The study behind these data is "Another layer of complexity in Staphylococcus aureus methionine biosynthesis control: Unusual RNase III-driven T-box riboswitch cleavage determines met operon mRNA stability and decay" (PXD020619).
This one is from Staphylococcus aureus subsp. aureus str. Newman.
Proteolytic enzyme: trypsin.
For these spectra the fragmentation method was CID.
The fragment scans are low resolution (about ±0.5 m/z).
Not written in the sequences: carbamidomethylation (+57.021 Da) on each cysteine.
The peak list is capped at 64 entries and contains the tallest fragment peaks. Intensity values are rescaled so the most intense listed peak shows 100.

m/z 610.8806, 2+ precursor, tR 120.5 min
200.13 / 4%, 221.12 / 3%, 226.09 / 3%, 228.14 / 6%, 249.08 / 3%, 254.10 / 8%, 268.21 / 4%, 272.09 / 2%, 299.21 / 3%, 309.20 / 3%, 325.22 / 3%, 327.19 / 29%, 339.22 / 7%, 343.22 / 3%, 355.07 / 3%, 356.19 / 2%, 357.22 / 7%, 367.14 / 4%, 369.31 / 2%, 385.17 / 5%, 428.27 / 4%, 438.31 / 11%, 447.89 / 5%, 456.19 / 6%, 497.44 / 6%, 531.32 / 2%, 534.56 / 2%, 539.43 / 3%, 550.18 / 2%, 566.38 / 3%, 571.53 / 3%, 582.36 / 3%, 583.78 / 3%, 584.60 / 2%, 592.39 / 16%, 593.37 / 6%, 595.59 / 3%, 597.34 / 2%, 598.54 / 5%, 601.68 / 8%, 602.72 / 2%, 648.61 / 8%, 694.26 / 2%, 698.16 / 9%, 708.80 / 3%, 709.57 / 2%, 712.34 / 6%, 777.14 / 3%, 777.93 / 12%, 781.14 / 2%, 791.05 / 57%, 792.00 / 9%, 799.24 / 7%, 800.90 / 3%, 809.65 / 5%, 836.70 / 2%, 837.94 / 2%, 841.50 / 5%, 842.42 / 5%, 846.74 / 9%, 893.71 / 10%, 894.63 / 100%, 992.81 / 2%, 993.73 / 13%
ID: NLVPILMLTAK(+8.01)
Est. probability: 0.90
Theoretical neutral mass: 1219.7454 Da | Mass error: +1.0 ppm | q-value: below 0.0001 | Protein match: Alkaline phosphatase synthesis transcriptional regulatory protein (phoP, A0A0H3KGZ9) | Neutral mass: 1219.747 Da | Residues the ladder does not order: N1-L2, P4-K11
Fragment annotation:
200.13 / 4% a2, 221.12 / 3% ?, 226.09 / 3% ?, 228.14 / 6% b2, 249.08 / 3% ?, 254.10 / 8% ?, 268.21 / 4% ?, 272.09 / 2% ?, 299.21 / 3% a3, 309.20 / 3% ?, 325.22 / 3% ?, 327.19 / 29% b3 or y3, 339.22 / 7% ?, 343.22 / 3% ?, 355.07 / 3% ?, 356.19 / 2% ?, 357.22 / 7% ?, 367.14 / 4% ?, 369.31 / 2% ?, 385.17 / 5% ?, 428.27 / 4% ?, 438.31 / 11% ?, 447.89 / 5% ?, 456.19 / 6% ?, 497.44 / 6% ?, 531.32 / 2% ?, 534.56 / 2% ?, 539.43 / 3% ?, 550.18 / 2% ?, 566.38 / 3% ?, 571.53 / 3% ?, 582.36 / 3% ?, 583.78 / 3% ?, 584.60 / 2% ?, 592.39 / 16% ?, 593.37 / 6% ?, 595.59 / 3% ?, 597.34 / 2% ?, 598.54 / 5% ?, 601.68 / 8% ?, 602.72 / 2% ?, 648.61 / 8% ?, 694.26 / 2% ?, 698.16 / 9% ?, 708.80 / 3% ?, 709.57 / 2% ?, 712.34 / 6% ?, 777.14 / 3% ?, 777.93 / 12% ?, 781.14 / 2% ?, 791.05 / 57% ?, 792.00 / 9% ?, 799.24 / 7% ?, 800.90 / 3% ?, 809.65 / 5% ?, 836.70 / 2% ?, 837.94 / 2% ?, 841.50 / 5% ?, 842.42 / 5% ?, 846.74 / 9% ?, 893.71 / 10% ?, 894.63 / 100% y8, 992.81 / 2% ?, 993.73 / 13% y9